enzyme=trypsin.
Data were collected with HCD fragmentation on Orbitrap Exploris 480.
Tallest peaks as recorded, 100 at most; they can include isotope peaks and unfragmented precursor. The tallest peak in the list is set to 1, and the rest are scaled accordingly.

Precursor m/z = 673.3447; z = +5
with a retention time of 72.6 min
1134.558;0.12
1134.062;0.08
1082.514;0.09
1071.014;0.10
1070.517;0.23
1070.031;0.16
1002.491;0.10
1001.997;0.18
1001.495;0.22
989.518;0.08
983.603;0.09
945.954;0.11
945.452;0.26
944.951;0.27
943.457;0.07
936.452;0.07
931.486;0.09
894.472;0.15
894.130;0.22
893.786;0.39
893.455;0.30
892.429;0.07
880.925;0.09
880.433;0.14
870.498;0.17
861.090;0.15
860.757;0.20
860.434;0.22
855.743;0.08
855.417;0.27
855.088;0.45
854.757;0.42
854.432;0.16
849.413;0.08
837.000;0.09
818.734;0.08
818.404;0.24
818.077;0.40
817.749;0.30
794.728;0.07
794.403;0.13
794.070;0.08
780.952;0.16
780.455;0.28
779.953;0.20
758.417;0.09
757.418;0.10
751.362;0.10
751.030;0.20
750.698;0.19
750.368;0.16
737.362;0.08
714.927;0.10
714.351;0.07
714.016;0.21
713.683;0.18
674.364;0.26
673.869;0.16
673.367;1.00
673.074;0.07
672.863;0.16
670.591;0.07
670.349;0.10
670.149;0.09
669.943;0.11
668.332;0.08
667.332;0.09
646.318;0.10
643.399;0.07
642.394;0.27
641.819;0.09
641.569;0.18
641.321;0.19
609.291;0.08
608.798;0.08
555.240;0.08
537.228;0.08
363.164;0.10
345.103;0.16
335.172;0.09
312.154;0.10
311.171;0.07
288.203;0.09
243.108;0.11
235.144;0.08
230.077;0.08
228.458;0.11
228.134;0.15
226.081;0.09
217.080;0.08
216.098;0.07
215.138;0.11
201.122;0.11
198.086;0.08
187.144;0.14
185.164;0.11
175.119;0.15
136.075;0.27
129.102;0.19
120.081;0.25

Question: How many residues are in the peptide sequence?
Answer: 28 amino acid residues.

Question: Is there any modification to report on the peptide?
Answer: No, nothing to report.

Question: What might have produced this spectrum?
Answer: QNLDTIVQAIQHIEGTQEKQELEEEQRR (0.99)

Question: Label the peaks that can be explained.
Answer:
- y1, 175.119
- y9^2, 608.798
- y11^2, 737.362
- y14^2, 880.433
- y15^2, 944.951
- y16^2, 1001.495
- y17^2, 1070.031
- y17^3, 713.683
- y18^2, 1134.062
- y19^3, 794.070
- y20^3, 817.749
- y21^3, 860.434
- y22^3, 893.455
- b2, 243.108
- y8-18, 1070.517
- y15-17^2, 936.452
- b2-17, 226.081
- b5-17, 555.240
- b6-18, 667.332
- p-17^5, 669.943
- b6-18+i, 668.332
- p-17^5+i, 670.149
- p-17^5+2i, 670.349
- y17^3+i, 714.016
- y17^3+2i, 714.351
- y19^3+i, 794.403
- y20^3+i, 818.077
- y20^3+2i, 818.404
- y20^3+3i, 818.734
- y22^3+i, 893.786
- y15^2+i, 945.452
- y15^2+2i, 945.954
- y16^2+i, 1001.997
- y16^2+2i, 1002.491
- y18^2+i, 1134.558

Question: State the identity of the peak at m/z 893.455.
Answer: Ion y22^3 is the peak at m/z 893.455: the last 22 residues (VQAIQHIEGTQEKQELEEEQRR), charge 3+.

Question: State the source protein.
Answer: Transcription factor AP-4 (TFAP4, Q01664), residues 267 to 294.

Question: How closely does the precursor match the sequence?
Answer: That is an error of +0.3 ppm, since the calculated m/z is 673.3445.

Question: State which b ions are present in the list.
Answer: b2.